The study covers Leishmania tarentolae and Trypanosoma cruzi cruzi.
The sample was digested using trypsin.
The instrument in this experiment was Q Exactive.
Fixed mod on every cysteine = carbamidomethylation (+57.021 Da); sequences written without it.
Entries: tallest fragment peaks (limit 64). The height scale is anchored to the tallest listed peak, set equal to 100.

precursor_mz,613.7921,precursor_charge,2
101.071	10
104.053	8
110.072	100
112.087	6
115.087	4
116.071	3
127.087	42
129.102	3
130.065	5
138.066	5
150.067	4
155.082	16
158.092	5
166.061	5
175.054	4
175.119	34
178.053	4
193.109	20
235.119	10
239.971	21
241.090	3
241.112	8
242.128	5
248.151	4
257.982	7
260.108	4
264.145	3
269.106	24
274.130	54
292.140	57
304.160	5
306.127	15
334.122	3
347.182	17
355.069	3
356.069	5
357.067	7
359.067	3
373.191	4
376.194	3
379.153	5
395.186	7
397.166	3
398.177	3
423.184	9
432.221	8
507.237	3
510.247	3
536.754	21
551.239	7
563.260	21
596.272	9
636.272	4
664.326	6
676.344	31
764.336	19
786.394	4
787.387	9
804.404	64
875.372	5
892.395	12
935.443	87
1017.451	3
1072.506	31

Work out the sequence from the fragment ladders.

In neutral form, the 2+ precursor at m/z 613.7921 has a mass of 1225.570 Da.

Reading from the C-terminal end, the y series starts at water plus a proton (19.018):
y1 175.119: +156.101 = R
y2 304.160: +129.041 = E
y3 432.221: +128.061 = Q
y4 563.260: +131.039 = M
y5 676.344: +113.084 = L/I
y6 804.404: +128.060 = Q
y7 935.443: +131.039 = M
y8 1072.506: +137.063 = H
Going from the last y ion to the whole peptide (MH+): 154.07 = maybe G + P; order not shown

b ladder, starting at 1.007 for a proton, read from the N-terminus:
b2 155.082: +154.075 = maybe G + P; order not shown
b3 292.140: +137.058 = H
b4 423.184: +131.044 = M
b5 551.239: +128.055 = Q
b6 664.326: +113.087 = L/I

Result: [gap 154.075]HMQLMQER, incomplete where a mass is shown. Mass does not tell L from I, so L stands for either.

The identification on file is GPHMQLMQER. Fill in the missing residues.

154.075 Da is GP, whose residues add up to 154.074.
Calculated mass 1225.570 Da; observed 1225.570 Da.

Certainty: 0.99
Peaks accounted for: 175.119 -> y1 +R | 304.160 -> y2 +E | 432.221 -> y3 +Q | 563.260 -> y4 +M | 676.344 -> y5 +L | 804.404 -> y6 +Q | 935.443 -> y7 +M | 1072.506 -> y8 +H | 536.754 -> y8^2 | 155.082 -> b2 +GP | 292.140 -> b3 +H | 423.184 -> b4 +M | 551.239 -> b5 +Q | 664.326 -> b6 +L | 158.092 -> y1-NH3 | 786.394 -> y6-H2O | 274.130 -> b3-H2O | 127.087 -> a2 | 264.145 -> a3 | 395.186 -> a4 | 235.119 -> PH internal | 241.112 -> HM-CO internal | 260.108 -> MQ internal | 269.106 -> HM internal | 373.191 -> MQL internal | 397.166 -> HMQ internal | 510.247 -> HMQL internal | 101.071 -> imm. Q | 104.053 -> imm. M | 110.072 -> imm. H | 112.087 -> imm. R-NH3